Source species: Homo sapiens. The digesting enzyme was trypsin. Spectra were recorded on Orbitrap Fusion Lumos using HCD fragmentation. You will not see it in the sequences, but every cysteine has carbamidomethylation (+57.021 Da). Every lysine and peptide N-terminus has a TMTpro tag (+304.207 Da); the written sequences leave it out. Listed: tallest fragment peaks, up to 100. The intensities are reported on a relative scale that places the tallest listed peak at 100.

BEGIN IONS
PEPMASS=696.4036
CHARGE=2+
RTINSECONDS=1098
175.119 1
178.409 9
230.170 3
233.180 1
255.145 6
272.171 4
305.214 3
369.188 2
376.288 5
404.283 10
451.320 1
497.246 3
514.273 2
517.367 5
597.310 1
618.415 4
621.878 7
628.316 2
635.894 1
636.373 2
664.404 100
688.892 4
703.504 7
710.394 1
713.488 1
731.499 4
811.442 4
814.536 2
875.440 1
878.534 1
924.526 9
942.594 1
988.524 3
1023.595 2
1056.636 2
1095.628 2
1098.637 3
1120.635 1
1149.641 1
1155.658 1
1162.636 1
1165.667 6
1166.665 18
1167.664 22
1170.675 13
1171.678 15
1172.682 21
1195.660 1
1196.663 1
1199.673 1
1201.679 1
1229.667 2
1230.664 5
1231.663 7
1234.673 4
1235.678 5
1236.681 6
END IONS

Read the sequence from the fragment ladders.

The precursor, m/z 696.4036 with charge state 2+, has neutral mass 1390.793 Da.

For the y series, read from the C-terminus and start from water plus a proton (19.018):
y1 175.119: +156.101 = R
y2 272.171: +97.052 = P
y4 514.273: +242.102 = perhaps N + Q (order unknown)
y ion 875.440: +361.167 = unidentified residues
y ion 988.524: +113.084 = L/I
The whole peptide (MH+) lies 403.28 above the last y ion, matching V with the terminal +304.21

b series, N-terminal residue first, counted from a proton (1.007):
b1 404.283: +403.276 = V with the terminal +304.21
b2 517.367: +113.084 = L/I
b3 618.415: +101.048 = T
b4 731.499: +113.084 = L/I
b5 878.534: +147.035 = M(+15.99)
b7 1120.635: +242.101 = perhaps N + Q (order unknown)
Gap between the last b ion and the whole peptide (MH+, less water): 253.15 = perhaps P + R (order unknown)

Putting the steps together: VLTLM[Oxidation][gap 242.101]PR. This is not a full sequence. Any L could be I.

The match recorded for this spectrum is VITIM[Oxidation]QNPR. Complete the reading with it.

QN weighs 242.102, for the gap of 242.101.
The whole peptide comes to 1390.793 Da, against 1390.793 measured.

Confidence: almost certain
Fragment ions:
175.119	y1
255.145	y2-NH3
272.171	y2
305.214	intact tag
369.188	y3-NH3
376.288	a1
404.283	b1
497.246	y4-NH3
514.273	y4
517.367	b2
597.310	y5-CH4SO
618.415	b3
664.404	precursor-CH4SO 2+
703.504	a4
710.394	y6-CH4SO
713.488	b4-H2O
731.499	b4
811.442	y7-CH4SO
814.536	b5-CH4SO
875.440	y7
878.534	b5
924.526	y8-CH4SO
942.594	b6-CH4SO
988.524	y8
1056.636	b7-CH4SO
1120.635	b7
1199.673	b8-H2O